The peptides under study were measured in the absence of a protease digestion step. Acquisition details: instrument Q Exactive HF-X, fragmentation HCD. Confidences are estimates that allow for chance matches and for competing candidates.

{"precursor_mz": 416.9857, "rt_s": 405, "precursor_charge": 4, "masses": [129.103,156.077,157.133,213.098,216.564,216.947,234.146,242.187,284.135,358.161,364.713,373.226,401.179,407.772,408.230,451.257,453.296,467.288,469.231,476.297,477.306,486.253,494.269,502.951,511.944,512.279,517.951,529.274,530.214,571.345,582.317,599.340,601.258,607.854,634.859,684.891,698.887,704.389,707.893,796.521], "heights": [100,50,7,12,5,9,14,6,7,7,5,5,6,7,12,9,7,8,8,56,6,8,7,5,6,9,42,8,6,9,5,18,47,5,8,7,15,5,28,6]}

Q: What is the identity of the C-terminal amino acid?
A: H = histidine.

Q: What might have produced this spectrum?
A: IAEERDKRLAAKAGH, probability 99%

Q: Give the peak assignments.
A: 156.077 y1, 213.098 y2, 284.135 y3, 476.297 y9 2+, 451.257 y12 3+, 494.269 y13 3+, 517.951 y14 3+, 157.133 a2, 401.179 ERD internal, 529.274 ERDK internal

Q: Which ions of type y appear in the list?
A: y1, y2, y3, y9, y12, y13 and y14.

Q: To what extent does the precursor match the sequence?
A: Expected m/z 416.9852; deviation +1.1 ppm.